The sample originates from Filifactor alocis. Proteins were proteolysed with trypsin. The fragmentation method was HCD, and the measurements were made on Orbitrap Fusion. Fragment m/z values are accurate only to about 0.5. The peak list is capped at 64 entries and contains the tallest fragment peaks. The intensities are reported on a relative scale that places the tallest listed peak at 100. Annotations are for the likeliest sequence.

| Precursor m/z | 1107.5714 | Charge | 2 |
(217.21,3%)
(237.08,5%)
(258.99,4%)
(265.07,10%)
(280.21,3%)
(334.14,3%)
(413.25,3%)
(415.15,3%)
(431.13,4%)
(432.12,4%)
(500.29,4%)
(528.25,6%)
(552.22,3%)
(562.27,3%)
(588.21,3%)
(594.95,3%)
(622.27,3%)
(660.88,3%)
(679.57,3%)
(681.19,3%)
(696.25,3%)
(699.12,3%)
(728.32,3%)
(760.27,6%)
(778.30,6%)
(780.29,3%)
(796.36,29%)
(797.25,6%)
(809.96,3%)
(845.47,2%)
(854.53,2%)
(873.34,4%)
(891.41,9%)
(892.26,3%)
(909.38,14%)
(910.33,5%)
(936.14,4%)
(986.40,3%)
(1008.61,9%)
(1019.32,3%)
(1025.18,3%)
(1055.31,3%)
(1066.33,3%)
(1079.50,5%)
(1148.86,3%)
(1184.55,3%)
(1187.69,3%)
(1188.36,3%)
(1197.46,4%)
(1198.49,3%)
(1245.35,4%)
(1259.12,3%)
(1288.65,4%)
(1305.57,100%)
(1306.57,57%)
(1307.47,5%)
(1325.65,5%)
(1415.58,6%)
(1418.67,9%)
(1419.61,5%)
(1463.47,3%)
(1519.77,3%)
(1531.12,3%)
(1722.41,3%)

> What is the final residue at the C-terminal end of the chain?
That is arginine (R).

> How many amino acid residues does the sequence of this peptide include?
Its length is 19 residues.

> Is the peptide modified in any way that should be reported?
Nope.

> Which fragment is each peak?
1305.57 (y(11) or b(12)), 796.36 (y(6) or b(7)), 909.38 (b(8) or y(7)), 265.07 (b(2)), 891.41 (b(8)-H2O or y(7)-H2O), 1418.67 (b(13) or y(12)), 1008.61 (y(8)), 1079.50 (y(9)), 237.08 (a(2)), 1288.65 (y(11)-NH3), 1519.77 (y(13)), 562.27 (b(5)-H2O), 1188.36 (b(11)-H2O)

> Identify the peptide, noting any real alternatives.
TYVESDTLPEAVLPFYITR, very high